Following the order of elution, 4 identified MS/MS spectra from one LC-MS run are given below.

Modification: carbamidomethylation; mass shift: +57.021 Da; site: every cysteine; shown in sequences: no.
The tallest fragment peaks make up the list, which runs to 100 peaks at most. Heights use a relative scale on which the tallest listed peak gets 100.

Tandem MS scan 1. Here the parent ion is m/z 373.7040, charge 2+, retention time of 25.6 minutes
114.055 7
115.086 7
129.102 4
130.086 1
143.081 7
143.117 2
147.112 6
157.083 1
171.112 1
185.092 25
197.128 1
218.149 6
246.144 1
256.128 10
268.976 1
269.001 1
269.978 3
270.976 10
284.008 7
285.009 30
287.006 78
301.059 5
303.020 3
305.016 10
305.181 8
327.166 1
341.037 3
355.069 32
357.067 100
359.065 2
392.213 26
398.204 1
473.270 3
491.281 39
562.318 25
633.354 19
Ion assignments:
- y1, 147.11
- y2, 218.15
- y3, 305.18
- y4, 392.21
- y5, 491.28
- y5^2, 246.14
- y6, 562.32
- y7, 633.35
- b1, 114.06
- b2, 185.09
- b3, 256.13
- y1-H2O, 129.10
- y1-NH3, 130.09
- y5-H2O, 473.27
ID: [+42.0106]-AAAVSSAK
Posterior probability: 99%
Lower-ranked matches: n/a
Modifications: acetylation on the N-terminus | Calculated mass: 745.3970 Da | Mass error: -4.8 ppm | Organism: Homo sapiens

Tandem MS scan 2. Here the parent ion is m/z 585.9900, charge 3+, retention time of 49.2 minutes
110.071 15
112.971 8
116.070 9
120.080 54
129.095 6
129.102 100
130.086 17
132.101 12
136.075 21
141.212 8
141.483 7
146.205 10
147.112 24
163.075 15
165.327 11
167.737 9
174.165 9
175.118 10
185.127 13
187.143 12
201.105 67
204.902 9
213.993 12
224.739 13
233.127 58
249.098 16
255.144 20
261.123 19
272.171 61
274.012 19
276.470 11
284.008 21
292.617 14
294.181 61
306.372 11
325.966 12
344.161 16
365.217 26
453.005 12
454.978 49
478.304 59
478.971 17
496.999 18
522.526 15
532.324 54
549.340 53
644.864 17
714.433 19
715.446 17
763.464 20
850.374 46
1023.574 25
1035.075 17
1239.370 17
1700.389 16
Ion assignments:
- y1, 147.11
- y2, 294.18
- y3, 365.22
- y4, 478.30
- y5, 549.34
- y7, 763.46
- y9, 1023.57
- b2, 249.10
- y1-H2O, 129.10
- y1-NH3, 130.09
- imm(H), 110.07
- imm(F), 120.08
- imm(Y), 136.08
ID: [-17.0265]-QHQEVKPYTLALAFK
Posterior probability: 90%
Lower-ranked matches: n/a
Modifications: cyclisation to pyroglutamate on the N-terminus | Calculated mass: 1754.9356 Da | Mass error: +7.2 ppm | Organism: Homo sapiens

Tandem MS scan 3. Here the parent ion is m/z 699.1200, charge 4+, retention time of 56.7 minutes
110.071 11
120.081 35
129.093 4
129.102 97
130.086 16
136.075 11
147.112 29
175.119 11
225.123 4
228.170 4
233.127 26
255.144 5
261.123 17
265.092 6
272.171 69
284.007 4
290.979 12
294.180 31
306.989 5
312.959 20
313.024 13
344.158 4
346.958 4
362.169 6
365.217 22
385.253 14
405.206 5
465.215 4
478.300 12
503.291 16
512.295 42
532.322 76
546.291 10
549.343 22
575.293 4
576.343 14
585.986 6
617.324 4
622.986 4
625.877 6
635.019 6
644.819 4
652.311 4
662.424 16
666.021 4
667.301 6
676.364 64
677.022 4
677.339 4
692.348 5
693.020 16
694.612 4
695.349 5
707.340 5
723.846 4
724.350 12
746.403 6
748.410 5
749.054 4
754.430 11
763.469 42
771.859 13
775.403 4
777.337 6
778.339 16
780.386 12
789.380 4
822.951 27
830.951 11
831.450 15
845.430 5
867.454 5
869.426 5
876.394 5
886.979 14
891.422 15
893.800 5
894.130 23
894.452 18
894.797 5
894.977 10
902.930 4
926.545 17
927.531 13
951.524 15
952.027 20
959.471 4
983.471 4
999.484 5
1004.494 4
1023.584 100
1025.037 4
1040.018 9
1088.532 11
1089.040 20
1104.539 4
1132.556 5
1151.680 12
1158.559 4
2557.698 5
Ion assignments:
- y1, 147.11
- y2, 294.18
- y3, 365.22
- y4, 478.30
- y5, 549.34
- y6, 662.42
- y7, 763.47
- y8, 926.55
- y9, 1023.58
- y9^2, 512.30
- y10, 1151.68
- y10^2, 576.34
- y11^2, 625.88
- y13^2, 754.43
- y13^3, 503.29
- y14^2, 822.95
- b9^2, 575.29
- b18^3, 749.05
- y1-H2O, 129.10
- y1-NH3, 130.09
- b9-NH3, 1132.56
- precursor-H2O^4, 694.61
- int. VK, 228.17
- int. PY-CO, 233.13
- int. PY, 261.12
- int. PYT-H2O, 344.16
- int. PYT, 362.17
- int. PYTLA, 546.29
- imm(H), 110.07
- imm(F), 120.08
- imm(Y), 136.08
ID: DAYLKRCLQ[+0.9840]HQEVKPYTLALAFK
Posterior probability: 85%
Lower-ranked matches: DAYLKRCLQHQEVKPYTLALAFK with an M+1 precursor [10%]
Modifications: deamidation on Q9 | Calculated mass: 2792.4684 Da | Mass error: -6.2 ppm | Organism: Homo sapiens

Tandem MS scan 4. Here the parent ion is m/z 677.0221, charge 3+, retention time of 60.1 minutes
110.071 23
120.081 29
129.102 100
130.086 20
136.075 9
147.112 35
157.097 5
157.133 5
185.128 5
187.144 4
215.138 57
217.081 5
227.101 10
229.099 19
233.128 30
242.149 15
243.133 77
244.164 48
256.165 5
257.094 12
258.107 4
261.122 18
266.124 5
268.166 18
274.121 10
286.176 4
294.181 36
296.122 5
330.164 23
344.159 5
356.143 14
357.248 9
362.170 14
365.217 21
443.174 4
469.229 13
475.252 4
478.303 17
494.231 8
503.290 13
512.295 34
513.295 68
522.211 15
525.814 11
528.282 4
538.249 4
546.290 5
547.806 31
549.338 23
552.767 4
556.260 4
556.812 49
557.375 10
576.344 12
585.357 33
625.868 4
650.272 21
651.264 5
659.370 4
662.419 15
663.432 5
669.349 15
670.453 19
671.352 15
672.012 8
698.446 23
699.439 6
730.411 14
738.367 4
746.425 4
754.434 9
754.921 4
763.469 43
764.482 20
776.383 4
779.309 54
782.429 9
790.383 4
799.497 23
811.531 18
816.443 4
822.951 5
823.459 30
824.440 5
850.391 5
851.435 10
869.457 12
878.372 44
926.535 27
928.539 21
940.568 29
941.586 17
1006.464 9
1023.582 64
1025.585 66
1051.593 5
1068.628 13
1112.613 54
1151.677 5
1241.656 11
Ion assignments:
- y1, 147.11
- y2, 244.16
- y3, 357.25
- y6, 670.45
- y7, 799.50
- y8, 928.54
- y9, 1025.59
- y9^2, 513.30
- y10, 1112.61
- y10^2, 556.81
- y11, 1241.66
- y1-H2O, 129.10
- y1-NH3, 130.09
- y10-H2O^2, 547.81
- int. IES, 330.16
- int. PEE, 356.14
- int. ESPE, 443.17
- int. PEEI, 469.23
- int. PEEIS, 556.26
ID: [+42.0106]-MDMVRIESPEEISLLPK
Posterior probability: 90%
Lower-ranked matches: n/a
Modifications: acetylation on the N-terminus | Calculated mass: 2028.0272 Da | Mass error: +8.5 ppm | Organism: Homo sapiens

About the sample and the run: Sampled organism(s): Homo sapiens. Precursors were fragmented using HCD.